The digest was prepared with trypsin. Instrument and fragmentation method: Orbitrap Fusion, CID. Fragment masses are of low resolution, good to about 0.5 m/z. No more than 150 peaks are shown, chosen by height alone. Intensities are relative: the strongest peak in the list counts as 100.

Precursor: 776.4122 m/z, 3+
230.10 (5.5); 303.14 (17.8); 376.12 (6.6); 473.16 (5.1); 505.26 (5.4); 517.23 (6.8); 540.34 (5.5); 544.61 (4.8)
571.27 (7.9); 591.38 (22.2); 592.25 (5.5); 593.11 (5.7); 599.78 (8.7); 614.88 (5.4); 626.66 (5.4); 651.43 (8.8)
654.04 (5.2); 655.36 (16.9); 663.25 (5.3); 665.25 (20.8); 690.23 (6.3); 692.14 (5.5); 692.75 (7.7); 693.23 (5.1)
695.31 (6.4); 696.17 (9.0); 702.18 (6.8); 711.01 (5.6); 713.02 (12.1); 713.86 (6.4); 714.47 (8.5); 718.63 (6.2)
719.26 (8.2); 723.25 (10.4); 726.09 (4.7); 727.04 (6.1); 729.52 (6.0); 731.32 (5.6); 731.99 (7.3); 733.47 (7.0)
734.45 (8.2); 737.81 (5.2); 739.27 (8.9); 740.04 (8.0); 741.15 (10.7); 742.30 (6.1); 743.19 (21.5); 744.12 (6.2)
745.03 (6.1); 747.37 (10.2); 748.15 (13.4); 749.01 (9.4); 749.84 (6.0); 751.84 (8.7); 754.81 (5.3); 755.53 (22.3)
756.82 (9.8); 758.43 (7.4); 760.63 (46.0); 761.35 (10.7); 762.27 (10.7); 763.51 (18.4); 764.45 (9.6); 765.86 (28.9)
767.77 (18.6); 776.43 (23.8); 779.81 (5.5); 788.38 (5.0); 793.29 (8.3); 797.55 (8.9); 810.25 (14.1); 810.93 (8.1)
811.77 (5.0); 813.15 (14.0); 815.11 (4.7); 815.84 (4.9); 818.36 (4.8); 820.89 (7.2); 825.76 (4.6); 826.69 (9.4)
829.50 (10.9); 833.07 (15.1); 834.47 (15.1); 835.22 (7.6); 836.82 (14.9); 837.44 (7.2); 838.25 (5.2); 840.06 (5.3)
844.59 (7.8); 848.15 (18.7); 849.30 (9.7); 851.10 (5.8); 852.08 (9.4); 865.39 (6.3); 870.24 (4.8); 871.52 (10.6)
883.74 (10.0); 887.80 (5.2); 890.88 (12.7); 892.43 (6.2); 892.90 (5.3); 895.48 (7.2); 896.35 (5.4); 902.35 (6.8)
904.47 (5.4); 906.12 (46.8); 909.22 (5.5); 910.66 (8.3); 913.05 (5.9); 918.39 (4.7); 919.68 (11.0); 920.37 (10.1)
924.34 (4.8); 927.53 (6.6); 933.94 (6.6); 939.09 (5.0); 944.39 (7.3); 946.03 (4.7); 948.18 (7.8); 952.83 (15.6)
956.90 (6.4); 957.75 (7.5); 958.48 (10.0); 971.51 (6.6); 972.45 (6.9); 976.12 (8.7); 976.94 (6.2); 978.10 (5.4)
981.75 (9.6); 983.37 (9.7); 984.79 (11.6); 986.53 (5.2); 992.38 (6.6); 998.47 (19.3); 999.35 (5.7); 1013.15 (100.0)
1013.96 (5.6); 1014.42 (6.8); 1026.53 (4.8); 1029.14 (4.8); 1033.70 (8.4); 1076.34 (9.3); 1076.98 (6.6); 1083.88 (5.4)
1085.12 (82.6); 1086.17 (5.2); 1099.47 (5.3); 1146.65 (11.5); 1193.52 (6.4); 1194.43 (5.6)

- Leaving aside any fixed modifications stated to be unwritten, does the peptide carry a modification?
  Yes, it bears a TMT 6/10/11-plex tag on the N-terminus and a TMT 6/10/11-plex tag on K4.

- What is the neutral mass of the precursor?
  2326.215 Da, calculated as (m/z − 1.00728) × 3.

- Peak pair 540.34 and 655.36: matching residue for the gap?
  The spacing of 115.02 matches aspartate (D), whose residue mass is 115.03.

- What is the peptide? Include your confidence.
  (tmt)-FYDK(tmt)EGMPVVADVDQR
Probability correct: 0.99

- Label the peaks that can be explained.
  y2+	303.14
y4+	517.23
b2+	540.34
b6++	599.78
b3+	655.36
b9++	763.51
b10++	813.15
y13++	836.82
b12++	906.12
y15++	976.12
y9+	998.47
y9+ isotope	999.35
b14++	1013.15